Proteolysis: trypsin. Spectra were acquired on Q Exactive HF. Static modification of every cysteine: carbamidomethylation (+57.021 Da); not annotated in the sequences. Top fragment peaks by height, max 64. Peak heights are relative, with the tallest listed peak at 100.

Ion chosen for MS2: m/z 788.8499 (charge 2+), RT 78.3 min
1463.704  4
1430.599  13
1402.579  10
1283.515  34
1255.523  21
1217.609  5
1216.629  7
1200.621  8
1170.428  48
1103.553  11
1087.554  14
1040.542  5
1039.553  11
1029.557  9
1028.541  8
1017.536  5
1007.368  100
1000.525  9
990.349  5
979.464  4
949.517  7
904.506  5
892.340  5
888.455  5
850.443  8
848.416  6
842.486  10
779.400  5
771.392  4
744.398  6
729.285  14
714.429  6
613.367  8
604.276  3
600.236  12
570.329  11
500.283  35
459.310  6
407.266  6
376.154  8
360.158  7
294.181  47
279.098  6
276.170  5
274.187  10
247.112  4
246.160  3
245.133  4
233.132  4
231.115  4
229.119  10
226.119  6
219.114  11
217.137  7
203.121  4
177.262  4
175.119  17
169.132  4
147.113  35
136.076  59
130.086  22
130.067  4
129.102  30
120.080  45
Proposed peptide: [Acetyl]-GNRDDEYDYLFK
How sure: 99%
Also possible: none close
PTMs: acetylation on the N-terminus
Calculated mass: 1575.6842 Da
Precursor mass error: +0.7 ppm
Matched intensity: 61%
Assignments: [(120.080, "imm(F)"), (129.102, "y1-18"), (130.086, "y1-17"), (136.076, "imm(Y)"), (147.113, "y1"), (276.170, "y2-18"), (279.098, "int(YD)"), (294.181, "y2"), (407.266, "y3"), (570.329, "y4"), (600.236, "b5"), (729.285, "b6"), (848.416, "y6"), (892.340, "b7"), (990.349, "b8-17"), (1007.368, "b8"), (1170.428, "b9"), (1255.523, "a10"), (1283.515, "b10"), (1430.599, "b11")]